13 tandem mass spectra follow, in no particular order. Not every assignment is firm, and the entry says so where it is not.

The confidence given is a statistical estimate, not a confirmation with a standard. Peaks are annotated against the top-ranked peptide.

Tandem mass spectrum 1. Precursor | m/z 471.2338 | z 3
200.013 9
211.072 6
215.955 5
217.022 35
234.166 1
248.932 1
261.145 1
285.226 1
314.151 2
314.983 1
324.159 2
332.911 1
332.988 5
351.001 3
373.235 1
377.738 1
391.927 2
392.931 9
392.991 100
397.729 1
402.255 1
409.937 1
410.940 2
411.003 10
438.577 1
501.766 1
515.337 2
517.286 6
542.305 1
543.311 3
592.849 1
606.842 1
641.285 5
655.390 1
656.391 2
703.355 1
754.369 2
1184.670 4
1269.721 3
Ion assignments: b_2 at 234.166, b_4 at 402.255, parent-H3PO4³⁺ at 438.577, b_9²⁺ at 501.766, b_5 at 517.286, b_11²⁺ at 606.842, b_7 at 703.355
Best hit: R[Label:13C(6)]APADEGHR[Label:13C(6)]PLT[Phospho] [probable]
Molecular formula: C43[13C]12H91N20O21P
Calculated monoisotopic mass: 1410.6808 Da
Precursor error: -0.9 ppm
Explained intensity: 6%
Residues the ladder does not order: R1-A2, P3-A4, E6-G7, H8-R9, P10-L11

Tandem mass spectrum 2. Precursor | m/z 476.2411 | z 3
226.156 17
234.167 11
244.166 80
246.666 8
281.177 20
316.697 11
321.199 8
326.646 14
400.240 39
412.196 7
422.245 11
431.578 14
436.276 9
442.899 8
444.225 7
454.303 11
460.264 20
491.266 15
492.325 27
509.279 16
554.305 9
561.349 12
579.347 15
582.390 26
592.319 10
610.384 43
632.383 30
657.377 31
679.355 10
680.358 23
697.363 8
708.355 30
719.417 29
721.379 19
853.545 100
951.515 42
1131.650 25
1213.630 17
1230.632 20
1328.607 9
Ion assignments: y_4²⁺ at 246.666, y_5-H3PO4²⁺ at 281.177, y_6-H3PO4²⁺ at 316.697, b_3 at 321.199, b_4 at 422.245, b_5-H2O at 491.266, y_4 at 492.325, b_5 at 509.279, y_5-H3PO4 at 561.349, b_6-H2O at 592.319, y_6-H3PO4 at 632.383, b_7-H2O at 679.355, b_7 at 697.363, y_7-H3PO4 at 719.417
Best hit: R[Label:13C(6)]SATSTSAS[Phospho]PTLR[Label:13C(6)] [secure]
Molecular formula: C41[13C]12H96N19O24P
Calculated monoisotopic mass: 1425.7016 Da
Precursor error: -0.1 ppm
Explained intensity: 25%
Residues the ladder does not order: R1-A3, T6-S7, A8-S9, P10-R13

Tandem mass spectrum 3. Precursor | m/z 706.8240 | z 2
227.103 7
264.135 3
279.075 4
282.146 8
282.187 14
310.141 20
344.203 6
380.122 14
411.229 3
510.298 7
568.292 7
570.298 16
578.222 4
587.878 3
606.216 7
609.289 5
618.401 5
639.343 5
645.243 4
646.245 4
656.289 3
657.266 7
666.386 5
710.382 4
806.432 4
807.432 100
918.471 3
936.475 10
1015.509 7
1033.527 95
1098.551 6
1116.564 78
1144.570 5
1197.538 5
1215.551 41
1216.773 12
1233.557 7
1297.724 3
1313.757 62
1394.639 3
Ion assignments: int(PE) at 227.103, int(PT[Phospho]) at 279.075, b_3-H3PO4 at 282.146, y_2 at 282.187, b_3 at 380.122, y_3 at 411.229, y_4 at 510.298, a_5 at 578.222, b_5 at 606.216, y_5 at 639.343, y_6 at 710.382, y_7 at 807.432, y_8-H2O at 918.471, y_8 at 936.475, y_9-H2O at 1015.509, y_9 at 1033.527, y_10-H3PO4 at 1116.564
Best hit: TPT[Phospho]PEPAEVETR[Label:13C(6)] [probable] / T[Phospho]PTPEPAEVETR[Label:13C(6)] [outside chance]
Molecular formula: C50[13C]6H92N15O25P
Calculated monoisotopic mass: 1411.6328 Da
Precursor error: +0.5 ppm
Explained intensity: 61%
Residues the ladder does not order: T1-T3, T11-R12

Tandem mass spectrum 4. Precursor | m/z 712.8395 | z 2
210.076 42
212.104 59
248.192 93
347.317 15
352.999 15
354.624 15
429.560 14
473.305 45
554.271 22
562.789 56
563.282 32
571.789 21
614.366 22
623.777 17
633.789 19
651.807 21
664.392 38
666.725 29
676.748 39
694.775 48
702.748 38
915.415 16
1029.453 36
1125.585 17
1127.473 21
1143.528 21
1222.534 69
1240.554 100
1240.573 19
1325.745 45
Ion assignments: y_2 at 248.192, y_4 at 473.305, y_11-H3PO4²⁺ at 571.789, y_8 at 915.415, y_9 at 1029.453, y_11-H2O at 1222.534, y_11 at 1240.554
Best hit: ALPNNTS[Phospho]SSPQPK[Label:2H(4)] [uncertain] / ALPNNTSSS[Phospho]PQPK[Label:2H(4)] [outside chance] / ALPNNTSS[Phospho]SPQPK[Label:2H(4)] [outside chance] / ALPNNT[Phospho]SSSPQPK[Label:2H(4)] [outside chance]

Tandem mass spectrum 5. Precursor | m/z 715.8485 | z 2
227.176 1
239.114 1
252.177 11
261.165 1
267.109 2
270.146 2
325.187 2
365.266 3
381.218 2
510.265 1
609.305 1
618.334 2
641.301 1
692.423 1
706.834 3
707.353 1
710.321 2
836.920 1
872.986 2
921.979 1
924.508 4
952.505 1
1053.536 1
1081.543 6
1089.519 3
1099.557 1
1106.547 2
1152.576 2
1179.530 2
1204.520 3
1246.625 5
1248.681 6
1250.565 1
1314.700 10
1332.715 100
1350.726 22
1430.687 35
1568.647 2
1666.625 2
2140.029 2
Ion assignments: b_2 at 227.176, y_2 at 252.177, y_3 at 381.218, y_4 at 510.265, y_5 at 641.301, b_6-H3PO4 at 692.423, parent-H2O²⁺ at 706.834, parent-NH3²⁺ at 707.353, y_6-H3PO4 at 710.321, b_8-H3PO4 at 952.505, b_9-H3PO4 at 1081.543, y_9-H3PO4 at 1106.547, b_10-H3PO4 at 1152.576, b_9 at 1179.530, y_9 at 1204.520, b_10 at 1250.565, parent at 1430.687
Best hit: LLSFR[Label:13C(6)]S[Phospho]MEEAR[Label:13C(6)] [favoured] / LLS[Phospho]FR[Label:13C(6)]SMEEAR[Label:13C(6)] [outside chance]

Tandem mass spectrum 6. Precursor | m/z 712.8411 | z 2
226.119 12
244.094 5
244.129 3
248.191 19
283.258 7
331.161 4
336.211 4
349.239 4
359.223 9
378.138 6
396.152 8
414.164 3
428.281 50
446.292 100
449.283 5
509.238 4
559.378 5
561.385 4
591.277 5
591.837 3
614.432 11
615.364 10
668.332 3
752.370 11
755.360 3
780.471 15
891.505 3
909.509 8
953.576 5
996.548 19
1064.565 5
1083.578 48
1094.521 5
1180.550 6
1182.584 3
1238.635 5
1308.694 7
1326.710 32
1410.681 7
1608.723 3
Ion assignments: b_3-H2O at 226.119, b_3 at 244.129, y_2 at 283.258, b_4 at 331.161, y_10²⁺ at 591.277, y_7-H3PO4 at 780.471, y_8-H3PO4 at 909.509, y_9-H3PO4 at 996.548, y_10-H3PO4 at 1083.578, y_9 at 1094.521
Best hit: GSVSSEAS[Phospho]ELDK[Label:2H(4)]K[Label:2H(4)] [probable]
Molecular formula: C54H86[2H]8N15O27P
Calculated monoisotopic mass: 1423.6683 Da
Precursor error: -0.5 ppm
Explained intensity: 27%
Residues the ladder does not order: G1-V3, S5-D11

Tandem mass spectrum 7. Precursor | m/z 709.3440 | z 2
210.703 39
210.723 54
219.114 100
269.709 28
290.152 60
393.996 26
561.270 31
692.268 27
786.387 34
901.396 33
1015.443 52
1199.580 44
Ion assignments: b_2 at 219.114, b_3 at 290.152, y_6 at 786.387, y_10 at 1199.580
Best hit: AFALNDLDDYEK[Label:2H(4)] [probable]
Molecular formula: C63H88[2H]4N14O23
Calculated monoisotopic mass: 1416.6711 Da
Precursor error: +1.7 ppm
Explained intensity: 45%
Residues the ladder does not order: A1-F2, L4-D6, L7-K12

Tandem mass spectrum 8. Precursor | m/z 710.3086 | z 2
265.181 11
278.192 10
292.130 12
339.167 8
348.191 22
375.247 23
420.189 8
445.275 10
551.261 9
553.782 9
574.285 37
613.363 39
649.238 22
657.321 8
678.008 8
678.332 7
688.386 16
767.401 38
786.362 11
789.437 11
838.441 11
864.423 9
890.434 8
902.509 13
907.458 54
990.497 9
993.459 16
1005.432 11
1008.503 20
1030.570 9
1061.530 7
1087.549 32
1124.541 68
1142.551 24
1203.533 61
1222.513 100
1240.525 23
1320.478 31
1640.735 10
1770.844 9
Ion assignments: y_2 at 265.181, y_7 at 767.401, y_8 at 838.441, y_9-H3PO4 at 907.458, y_9 at 1005.432, y_10-H3PO4 at 1008.503, y_11 at 1203.533
Best hit: DTPTS[Phospho]AGPNSFNK[Label:2H(4)] [secure]
Molecular formula: C56H83[2H]4N16O25P
Calculated monoisotopic mass: 1418.6017 Da
Precursor error: +0.7 ppm
Explained intensity: 24%
Residues the ladder does not order: D1-T2, P3-T4, G7-F11, N12-K13

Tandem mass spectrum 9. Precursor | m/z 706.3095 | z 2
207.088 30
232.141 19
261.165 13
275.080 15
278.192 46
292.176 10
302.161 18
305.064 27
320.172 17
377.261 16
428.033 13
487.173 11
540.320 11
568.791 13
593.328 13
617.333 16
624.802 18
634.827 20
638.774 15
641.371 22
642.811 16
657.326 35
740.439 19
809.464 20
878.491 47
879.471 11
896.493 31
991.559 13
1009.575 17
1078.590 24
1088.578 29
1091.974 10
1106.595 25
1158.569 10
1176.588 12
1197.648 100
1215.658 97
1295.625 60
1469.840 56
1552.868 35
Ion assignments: b_2-H3PO4 at 207.088, y_2-NH3 at 261.165, y_2 at 278.192, b_2 at 305.064, b_3-H3PO4 at 320.172, y_3 at 377.261, b_4-H2O at 487.173, y_4 at 540.320, y_5 at 641.371, parent-H3PO4²⁺ at 657.326, y_6 at 740.439, y_7-H3PO4 at 809.464, y_8-H3PO4 at 896.493, y_9-H3PO4 at 1009.575, y_10-H3PO4 at 1176.588
Best hit: HS[Phospho]LSS[Phospho]VTYVPR[Label:13C(6)] [probable] / HS[Phospho]LS[Phospho]SVTYVPR[Label:13C(6)] [outside chance]
Molecular formula: C49[13C]6H90N16O23P2
Calculated monoisotopic mass: 1410.6041 Da
Precursor error: +0.2 ppm
Explained intensity: 32%
Residues the ladder does not order: H1-S2, L3-S5, P10-R11

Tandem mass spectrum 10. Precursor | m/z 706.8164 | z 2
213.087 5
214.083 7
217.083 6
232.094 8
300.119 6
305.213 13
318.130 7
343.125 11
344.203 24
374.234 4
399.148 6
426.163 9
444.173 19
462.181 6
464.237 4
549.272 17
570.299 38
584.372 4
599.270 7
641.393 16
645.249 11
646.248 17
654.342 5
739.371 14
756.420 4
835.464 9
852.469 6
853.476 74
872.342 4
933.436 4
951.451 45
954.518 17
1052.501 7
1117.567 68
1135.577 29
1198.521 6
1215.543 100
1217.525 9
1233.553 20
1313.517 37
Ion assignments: b_3-H2O at 214.083, b_3 at 232.094, int(SET-H2O) at 300.119, y_3 at 305.213, int(SET) at 318.130, b_4-H2O at 343.125, y_4-H3PO4 at 374.234, b_5-H2O at 444.173, b_5 at 462.181, y_6-H3PO4 at 584.372, y_7-H3PO4 at 641.393, y_7 at 739.371, y_8-H3PO4 at 756.420, y_9-H3PO4 at 853.476, y_9-H2O at 933.436, y_9 at 951.451, y_10-H3PO4 at 954.518, y_10 at 1052.501
Best hit: SGSETPDGPLS[Phospho]PGK[Label:2H(4)] [secure]
Molecular formula: C55H86[2H]4N15O26P
Calculated monoisotopic mass: 1411.6170 Da
Precursor error: +0.9 ppm
Explained intensity: 38%
Residues the ladder does not order: S1-S3, P6-D7, G8-S11, P12-K14

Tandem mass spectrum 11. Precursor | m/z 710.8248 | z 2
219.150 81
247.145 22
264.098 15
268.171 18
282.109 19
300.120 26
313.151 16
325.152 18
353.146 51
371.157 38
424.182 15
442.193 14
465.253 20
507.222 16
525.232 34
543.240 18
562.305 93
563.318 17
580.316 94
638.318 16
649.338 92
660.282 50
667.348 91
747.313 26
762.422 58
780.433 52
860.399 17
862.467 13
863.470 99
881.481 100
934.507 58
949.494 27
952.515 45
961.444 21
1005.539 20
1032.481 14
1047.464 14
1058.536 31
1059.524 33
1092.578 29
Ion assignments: y_2 at 268.171, b_3-H2O at 300.120, int(SPGA) at 313.151, b_4-H2O at 371.157, b_5-H2O at 442.193, y_5-H3PO4 at 465.253, b_6-H2O at 543.240, y_6-H3PO4 at 562.305, y_6-H3PO4 iso1 at 563.318, y_7-H3PO4 at 649.338, y_6 at 660.282, y_7 at 747.313, y_8-H3PO4 at 762.422, y_8 at 860.399, y_9-H3PO4 at 863.470, y_10-H3PO4 at 934.507, y_9 at 961.444, y_11-H3PO4 at 1005.539, y_10 at 1032.481, y_12-H3PO4 at 1092.578
Best hit: ETSAATLSPGAS[Phospho]SR[Label:13C(6)] [favoured] / ETSAATLS[Phospho]PGASSR[Label:13C(6)] [outside chance] / ETSAATLSPGASS[Phospho]R[Label:13C(6)] [outside chance]

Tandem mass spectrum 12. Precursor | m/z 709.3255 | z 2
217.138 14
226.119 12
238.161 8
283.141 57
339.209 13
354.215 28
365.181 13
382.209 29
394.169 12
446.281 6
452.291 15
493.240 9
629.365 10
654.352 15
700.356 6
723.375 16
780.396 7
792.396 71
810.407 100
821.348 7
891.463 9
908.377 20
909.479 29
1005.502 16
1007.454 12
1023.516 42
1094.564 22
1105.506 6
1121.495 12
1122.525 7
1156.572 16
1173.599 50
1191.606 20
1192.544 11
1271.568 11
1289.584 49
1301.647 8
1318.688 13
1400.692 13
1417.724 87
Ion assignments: b_3 at 226.119, y_2 at 238.161, int(PAN) at 283.141, y_3 at 339.209, int(PANV) at 382.209, b_5-NH3 at 394.169, y_4 at 452.291, b_6-NH3 at 493.240, y_6 at 654.352, y_7-H3PO4 at 723.375, y_8-H3PO4 at 810.407, y_7 at 821.348, y_8 at 908.377, y_9-H3PO4 at 909.479, y_9 at 1007.454, y_10-H3PO4 at 1023.516, y_11-H3PO4 at 1094.564, y_10 at 1121.495, y_12-H3PO4 at 1191.606, y_12-H2O at 1271.568, y_12 at 1289.584
Best hit: GAPANVSS[Phospho]SDLTGR[Label:13C(6)] [probable]
Molecular formula: C47[13C]6H91N18O25P
Calculated monoisotopic mass: 1416.6342 Da
Precursor error: +1.6 ppm
Explained intensity: 57%
Residues the ladder does not order: G1-A2, S9-D10, G13-R14

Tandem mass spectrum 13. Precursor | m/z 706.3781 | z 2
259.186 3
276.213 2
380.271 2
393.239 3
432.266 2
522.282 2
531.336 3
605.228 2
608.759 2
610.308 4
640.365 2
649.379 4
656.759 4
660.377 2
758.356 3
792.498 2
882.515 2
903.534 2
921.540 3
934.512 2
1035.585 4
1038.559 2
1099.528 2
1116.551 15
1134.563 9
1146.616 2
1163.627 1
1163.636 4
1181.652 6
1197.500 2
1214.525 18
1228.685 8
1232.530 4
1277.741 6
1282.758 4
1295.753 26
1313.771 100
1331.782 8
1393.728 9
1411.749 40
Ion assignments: b_2-NH3 at 259.186, b_2 at 276.213, y_3 at 393.239, b_4-H3PO4 at 432.266, y_4 at 522.282, b_5-H3PO4 at 531.336, b_6-H3PO4 at 660.377, b_6 at 758.356, b_7-H3PO4 at 792.498, y_7 at 882.515, b_8-H3PO4 at 921.540, b_9-H3PO4 at 1035.585, y_9-H3PO4 at 1038.559, b_10-H3PO4 at 1163.636, parent at 1411.749
Best hit: IR[Label:13C(6)]SS[Phospho]VEK[Label:2H(4)]ENQK[Label:2H(4)] [uncertain] / IR[Label:13C(6)]S[Phospho]SVEK[Label:2H(4)]ENQK[Label:2H(4)] [uncertain]

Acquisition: Sample from Homo sapiens. Digestion was done with trypsin. Tandem mass spectra were obtained on Q Exactive HF-X. Fragments with a clear isotope pattern were recalculated as singly charged ions.